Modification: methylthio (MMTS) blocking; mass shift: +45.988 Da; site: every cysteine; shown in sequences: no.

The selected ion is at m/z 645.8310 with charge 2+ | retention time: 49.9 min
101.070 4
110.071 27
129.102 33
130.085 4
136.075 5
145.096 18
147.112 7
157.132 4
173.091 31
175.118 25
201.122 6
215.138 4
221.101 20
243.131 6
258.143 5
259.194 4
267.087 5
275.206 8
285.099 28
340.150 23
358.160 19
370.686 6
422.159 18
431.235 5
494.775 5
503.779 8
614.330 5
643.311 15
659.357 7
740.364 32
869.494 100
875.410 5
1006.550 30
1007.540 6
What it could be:
#1 M(ox)HHPLHSLFR | 90%
Molecular formula: C58H87N19O13S
Error: +1.8 ppm
Cleavages seen: 4 of 9
Source protein: Lanosterol 14-alpha demethylase CYP51 (ERG11, P10614)
Protein positions: 376-385
Observed mass: 1289.647 Da
Order not shown by the fragments: M1-H2, P4-L5, H6-F9
Peak labels: 869.49 y7+, 1006.55 y8+, 285.10 b2+, 110.07 H immonium, 175.12 y1+, 221.10 b2-CH4SO+, 358.16 b3-CH4SO+, 422.16 b3+, 503.78 y8++, 659.36 y5+, 201.12 int SL, 494.78 y8-H2O++, 267.09 b2-H2O+

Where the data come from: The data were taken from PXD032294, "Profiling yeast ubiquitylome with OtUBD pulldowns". Sampled organism(s): Saccharomyces cerevisiae. Experimental condition: material: whole cell lysate, affinity pulldown eluate; medium: YPD; time: mid-exponential phase. The digesting enzyme was trypsin. What were the spectra measured on? Q Exactive.